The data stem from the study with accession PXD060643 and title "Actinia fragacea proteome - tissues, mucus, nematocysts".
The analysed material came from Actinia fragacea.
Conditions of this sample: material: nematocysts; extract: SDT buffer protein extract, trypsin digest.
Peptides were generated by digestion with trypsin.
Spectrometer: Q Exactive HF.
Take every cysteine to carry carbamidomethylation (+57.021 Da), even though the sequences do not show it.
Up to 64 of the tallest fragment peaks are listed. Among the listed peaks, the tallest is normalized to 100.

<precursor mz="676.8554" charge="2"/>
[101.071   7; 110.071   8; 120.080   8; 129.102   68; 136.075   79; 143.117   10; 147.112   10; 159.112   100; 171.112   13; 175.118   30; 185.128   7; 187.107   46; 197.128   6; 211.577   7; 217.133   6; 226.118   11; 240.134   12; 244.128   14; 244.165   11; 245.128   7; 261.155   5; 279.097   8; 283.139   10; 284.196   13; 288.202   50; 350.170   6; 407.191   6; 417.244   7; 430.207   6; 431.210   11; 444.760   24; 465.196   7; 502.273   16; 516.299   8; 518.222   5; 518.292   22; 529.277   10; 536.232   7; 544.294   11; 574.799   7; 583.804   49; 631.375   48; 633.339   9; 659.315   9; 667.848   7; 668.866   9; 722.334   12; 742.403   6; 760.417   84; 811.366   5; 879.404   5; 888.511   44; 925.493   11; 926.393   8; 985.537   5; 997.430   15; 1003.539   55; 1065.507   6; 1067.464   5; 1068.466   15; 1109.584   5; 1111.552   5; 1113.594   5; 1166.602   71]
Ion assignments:
175.12  y(1)
288.20  y(2)
417.24  y(3)
518.29  y(4)
631.38  y(5)
760.42  y(6)
888.51  y(7)
444.76  y(7)^2
1003.54  y(8)
502.27  y(8)^2
1166.60  y(9)
583.80  y(9)^2
633.34  y(10)^2
187.11  b(2)
350.17  b(3)
465.20  b(4)
722.33  b(6)
1065.51  b(9)
742.40  y(6)-18
985.54  y(8)-18
574.80  y(9)-18^2
159.11  a(2)
667.85  parent-18^2
244.13  internal DK
279.10  internal YD
407.19  internal YDK
536.23  internal YDKE
136.08  imm. Y
Candidate: SVYDKELTEIR (prob. 0.99)
Mods: none
Elemental formula: C59H97N15O21
Monoisotopic mass: 1351.6983 Da
Bonds covered: 10 of 10
Source protein: Lamin-A-like isoform X2 (LOC116306100, A0A6P8IXY5)
Residues: 214-224
Precursor neutral mass: 1351.696 Da
Order not fixed by the main ion series: none